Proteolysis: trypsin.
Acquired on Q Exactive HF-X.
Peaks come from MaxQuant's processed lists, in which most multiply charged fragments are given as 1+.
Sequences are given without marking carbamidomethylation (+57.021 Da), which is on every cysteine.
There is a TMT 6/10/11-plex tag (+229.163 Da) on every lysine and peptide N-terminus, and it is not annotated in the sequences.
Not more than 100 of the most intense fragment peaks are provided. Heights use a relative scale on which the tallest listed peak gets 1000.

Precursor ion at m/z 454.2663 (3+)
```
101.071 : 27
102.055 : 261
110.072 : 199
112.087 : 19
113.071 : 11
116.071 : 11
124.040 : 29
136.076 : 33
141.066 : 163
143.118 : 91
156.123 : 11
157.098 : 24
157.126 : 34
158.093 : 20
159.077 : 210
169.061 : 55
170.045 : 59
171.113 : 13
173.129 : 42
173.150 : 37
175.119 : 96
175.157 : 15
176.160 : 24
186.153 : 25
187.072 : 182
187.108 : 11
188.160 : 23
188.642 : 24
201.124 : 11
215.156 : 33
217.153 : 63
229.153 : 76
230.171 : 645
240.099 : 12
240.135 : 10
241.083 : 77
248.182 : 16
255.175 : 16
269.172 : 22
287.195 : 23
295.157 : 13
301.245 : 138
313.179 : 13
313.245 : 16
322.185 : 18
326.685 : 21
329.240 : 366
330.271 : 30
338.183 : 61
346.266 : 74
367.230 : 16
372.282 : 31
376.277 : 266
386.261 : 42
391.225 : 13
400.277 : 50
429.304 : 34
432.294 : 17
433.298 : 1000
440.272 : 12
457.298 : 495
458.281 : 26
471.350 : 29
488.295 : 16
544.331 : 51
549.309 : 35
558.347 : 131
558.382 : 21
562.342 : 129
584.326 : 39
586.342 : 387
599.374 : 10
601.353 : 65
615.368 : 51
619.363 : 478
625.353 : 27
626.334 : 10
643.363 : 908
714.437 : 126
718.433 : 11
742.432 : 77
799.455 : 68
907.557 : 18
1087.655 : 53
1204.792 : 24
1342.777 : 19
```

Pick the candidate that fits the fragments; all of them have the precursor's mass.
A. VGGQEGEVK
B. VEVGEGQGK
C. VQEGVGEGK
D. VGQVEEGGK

C, VQEGVGEGK. Matched b and y ions stand at 4 for A, 6 for B, 13 for C and 8 for D.

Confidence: firm, 99%
Fragment assignments:
imm Q 101.071
imm E 102.055
int(GV) 157.098
int(EG-CO) 159.077
int(EG-H2O) 169.061
int(EG) 187.072
y1++ 188.642
y2++ 217.153
cleaved tag 230.171
a1 301.245
b1 329.240
y1 376.277
a2 429.304
y2 433.298
b2-NH3 440.272
b2 457.298
y3-H2O 544.331
a3 558.347
y3 562.342
b3 586.342
y4-H2O 601.353
a4 615.368
y4 619.363
b4-H2O 625.353
b4-NH3 626.334
b4 643.363
a5 714.437
y5 718.433
b5 742.432
b6 799.455